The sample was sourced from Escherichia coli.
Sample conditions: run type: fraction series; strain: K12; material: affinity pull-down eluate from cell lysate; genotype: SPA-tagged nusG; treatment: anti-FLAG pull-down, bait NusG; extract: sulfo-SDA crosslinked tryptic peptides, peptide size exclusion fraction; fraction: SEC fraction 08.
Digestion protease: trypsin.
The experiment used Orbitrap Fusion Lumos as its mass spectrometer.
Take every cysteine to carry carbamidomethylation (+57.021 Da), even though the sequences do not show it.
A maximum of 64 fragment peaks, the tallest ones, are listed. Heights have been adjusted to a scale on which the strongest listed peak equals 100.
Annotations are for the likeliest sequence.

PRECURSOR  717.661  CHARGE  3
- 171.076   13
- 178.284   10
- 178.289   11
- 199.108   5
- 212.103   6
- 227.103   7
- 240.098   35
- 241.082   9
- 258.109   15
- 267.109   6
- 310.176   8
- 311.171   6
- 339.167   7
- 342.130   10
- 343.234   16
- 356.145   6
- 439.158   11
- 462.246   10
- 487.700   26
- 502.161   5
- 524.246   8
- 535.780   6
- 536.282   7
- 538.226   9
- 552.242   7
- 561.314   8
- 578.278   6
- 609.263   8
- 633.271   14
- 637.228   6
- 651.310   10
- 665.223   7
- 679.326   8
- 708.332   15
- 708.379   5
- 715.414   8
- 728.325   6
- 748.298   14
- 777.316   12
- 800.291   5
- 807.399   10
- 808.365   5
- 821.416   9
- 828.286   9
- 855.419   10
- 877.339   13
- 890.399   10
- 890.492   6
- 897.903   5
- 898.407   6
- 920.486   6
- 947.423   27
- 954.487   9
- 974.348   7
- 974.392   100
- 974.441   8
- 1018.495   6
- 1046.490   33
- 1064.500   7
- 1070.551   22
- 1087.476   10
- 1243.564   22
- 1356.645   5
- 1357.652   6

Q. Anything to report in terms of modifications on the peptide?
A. None.

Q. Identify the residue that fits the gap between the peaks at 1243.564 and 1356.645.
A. That is a gap of 113.081, so it matches leucine or isoleucine (L/I) (residue mass 113.084).

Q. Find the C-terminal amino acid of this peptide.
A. Lysine [K].

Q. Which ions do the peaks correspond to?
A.
ion	m/z
y_2	310.176
y_4	633.271
y_5	748.298
y_6	877.339
y_7	974.392
y_7^2	487.700
y_8	1087.476
y_10	1243.564
y_11	1356.645
y_15^2	897.903
b_2	258.109
b_10	1064.500
b_2-H2O	240.098
b_2-NH3	241.082
b_3-H2O	339.167
b_7-H2O	777.316
b_8-H2O	890.399
b_10-H2O	1046.490
b_10-NH3^2	524.246
int PE-CO	199.108
int PE	227.103
int EH	267.109
int PED	342.130
int GDEH	439.158
int PEDC	502.161
int PEDCY	665.223
int PEDCYY	828.286
y_15^2+i	898.407
y_11+i	1357.652

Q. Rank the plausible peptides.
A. EQVGDEHIGVIPEDCYYK
Confidence in the match: 99%